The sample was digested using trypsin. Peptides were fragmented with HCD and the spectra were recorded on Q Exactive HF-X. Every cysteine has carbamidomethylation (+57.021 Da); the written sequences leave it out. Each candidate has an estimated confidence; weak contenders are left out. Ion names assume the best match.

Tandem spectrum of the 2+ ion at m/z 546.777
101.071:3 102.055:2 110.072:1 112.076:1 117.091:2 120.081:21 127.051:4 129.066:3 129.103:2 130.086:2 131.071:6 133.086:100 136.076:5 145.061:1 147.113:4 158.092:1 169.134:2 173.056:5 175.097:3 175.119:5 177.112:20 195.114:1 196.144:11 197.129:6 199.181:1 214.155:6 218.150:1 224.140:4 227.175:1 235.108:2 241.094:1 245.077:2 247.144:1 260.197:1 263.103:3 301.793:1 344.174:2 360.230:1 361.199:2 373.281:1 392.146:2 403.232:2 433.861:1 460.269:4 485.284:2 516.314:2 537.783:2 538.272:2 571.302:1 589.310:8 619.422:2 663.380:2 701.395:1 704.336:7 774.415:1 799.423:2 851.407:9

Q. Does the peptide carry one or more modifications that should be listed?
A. No modifications to list.

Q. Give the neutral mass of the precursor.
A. Taking the proton mass 1.00728 off the m/z and then multiplying by 2 gives 1091.539 Da.

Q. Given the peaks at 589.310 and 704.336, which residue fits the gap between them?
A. Measured gap 115.026 versus residue mass 115.027: a match to aspartate (D).

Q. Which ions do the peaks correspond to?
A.
m/z 120.081: Imm-F
m/z 851.407: y6+
m/z 589.310: y4+
m/z 704.336: y5+
m/z 214.155: a2+
m/z 175.119: y1+
m/z 460.269: y3+
m/z 224.140: b2-H2O+
m/z 101.071: a1+
m/z 361.199: y2+
m/z 102.055: Imm-E
m/z 392.146: FDE internal
m/z 344.174: y2-NH3+
m/z 158.092: y1-NH3+
m/z 571.302: y4-H2O+

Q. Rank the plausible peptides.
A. {"QIFDEVWR": "very high"}

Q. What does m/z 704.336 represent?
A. m/z 704.336 is y5+: the last 5 residues (DEVWR), charge 1+.

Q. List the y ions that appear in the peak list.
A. y1, y2, y3, y4, y5 and y6.